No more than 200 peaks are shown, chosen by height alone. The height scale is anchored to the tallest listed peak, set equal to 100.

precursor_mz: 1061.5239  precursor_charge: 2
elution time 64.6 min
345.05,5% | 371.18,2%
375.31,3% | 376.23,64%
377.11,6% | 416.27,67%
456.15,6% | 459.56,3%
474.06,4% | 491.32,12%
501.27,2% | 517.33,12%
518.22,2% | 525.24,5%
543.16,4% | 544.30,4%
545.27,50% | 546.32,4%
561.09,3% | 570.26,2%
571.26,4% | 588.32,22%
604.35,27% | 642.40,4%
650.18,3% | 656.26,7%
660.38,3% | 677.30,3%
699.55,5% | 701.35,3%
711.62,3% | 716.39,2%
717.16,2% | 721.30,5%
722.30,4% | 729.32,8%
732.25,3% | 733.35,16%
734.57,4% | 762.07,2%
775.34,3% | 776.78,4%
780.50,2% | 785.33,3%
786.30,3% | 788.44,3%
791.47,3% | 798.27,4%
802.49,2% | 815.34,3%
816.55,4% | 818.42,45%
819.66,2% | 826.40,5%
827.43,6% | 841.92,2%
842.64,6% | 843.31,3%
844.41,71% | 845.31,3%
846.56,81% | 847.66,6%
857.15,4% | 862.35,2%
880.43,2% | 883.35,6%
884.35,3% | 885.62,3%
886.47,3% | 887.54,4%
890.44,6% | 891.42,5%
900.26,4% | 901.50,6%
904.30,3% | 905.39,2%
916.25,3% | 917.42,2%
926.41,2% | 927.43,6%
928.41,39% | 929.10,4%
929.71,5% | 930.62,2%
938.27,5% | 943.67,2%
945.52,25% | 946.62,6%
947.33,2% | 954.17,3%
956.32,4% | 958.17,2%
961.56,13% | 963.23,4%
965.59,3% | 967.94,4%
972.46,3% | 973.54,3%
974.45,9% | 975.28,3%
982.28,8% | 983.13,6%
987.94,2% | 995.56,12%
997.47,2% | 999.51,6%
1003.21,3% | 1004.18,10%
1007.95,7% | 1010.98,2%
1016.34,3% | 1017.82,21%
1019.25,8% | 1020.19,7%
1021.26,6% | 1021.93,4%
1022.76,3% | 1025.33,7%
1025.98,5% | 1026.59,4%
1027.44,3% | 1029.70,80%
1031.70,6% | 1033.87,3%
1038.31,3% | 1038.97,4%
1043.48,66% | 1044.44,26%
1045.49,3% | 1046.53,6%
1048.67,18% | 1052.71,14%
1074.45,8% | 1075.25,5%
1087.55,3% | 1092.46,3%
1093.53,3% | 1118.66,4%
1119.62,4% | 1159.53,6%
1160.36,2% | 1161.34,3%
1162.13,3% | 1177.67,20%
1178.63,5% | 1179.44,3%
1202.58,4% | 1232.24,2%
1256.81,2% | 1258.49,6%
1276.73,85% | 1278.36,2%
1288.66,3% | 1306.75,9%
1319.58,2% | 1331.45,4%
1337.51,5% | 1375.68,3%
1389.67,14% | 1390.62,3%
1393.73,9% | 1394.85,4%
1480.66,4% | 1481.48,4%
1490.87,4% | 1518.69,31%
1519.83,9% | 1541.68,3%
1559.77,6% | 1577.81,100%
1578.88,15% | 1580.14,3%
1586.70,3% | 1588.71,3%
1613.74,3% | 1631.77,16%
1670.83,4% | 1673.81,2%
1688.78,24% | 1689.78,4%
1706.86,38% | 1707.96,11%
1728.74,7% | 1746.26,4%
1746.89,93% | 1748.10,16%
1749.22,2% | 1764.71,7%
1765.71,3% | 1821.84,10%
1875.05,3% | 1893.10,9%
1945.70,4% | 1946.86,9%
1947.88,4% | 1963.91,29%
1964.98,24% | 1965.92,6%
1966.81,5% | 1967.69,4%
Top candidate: [TMT6plex]-ADEPSSEESDLEIDK[TMT6plex]
Confidence in the match: 99%
Runners-up: none
PTMs: a TMT 6/10/11-plex tag on the N-terminus and a TMT 6/10/11-plex tag on K15
Formula: C83[13C]8H146N18[15N]2O37
Precursor error: -1.6 ppm
Explained intensity: 49%
Residues whose order the peaks leave open: none
Fragment assignments:
mz,ion
376.23,y1
377.11,y1 iso1
416.27,b2
491.32,y2
517.33,a3
545.27,b3
546.32,b3 iso1
604.35,y3
642.40,b4
729.32,b5
733.35,y4
788.44,a6
846.56,y5
847.66,y5 iso1
927.43,b7-H2O
945.52,b7
946.62,b7 iso1
961.56,y6
1048.67,y7
1052.71,p-H2O 2+
1074.45,b8
1075.25,b8 iso1
1177.67,y8
1178.63,y8 iso1
1276.73,b10
1288.66,y9-H2O
1306.75,y9
1375.68,y10-H2O
1389.67,b11
1390.62,b11 iso1
1393.73,y10
1394.85,y10 iso1
1480.66,y11
1481.48,y11 iso1
1518.69,b12
1519.83,b12 iso1
1559.77,y12-H2O
1577.81,y12
1578.88,y12 iso1
1613.74,b13-H2O
1631.77,b13
1688.78,y13-H2O
1706.86,y13
1707.96,y13 iso1
1746.89,b14
1821.84,y14

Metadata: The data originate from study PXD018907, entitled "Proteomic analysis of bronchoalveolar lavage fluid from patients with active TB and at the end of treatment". Sample from Homo sapiens. Conditions of this sample: material: bronchoalveolar lavage fluid supernatant; mixed groups: active TB pretreatment and end of treatment in one TMT set; extract: albumin and IgG depleted, C18 StageTip fractionated peptides; fraction: fraction 1. Proteolytic enzyme: trypsin. Run on Orbitrap Fusion Lumos, fragmented with CID. Fragments were measured at unit resolution, so match them within 0.5 m/z.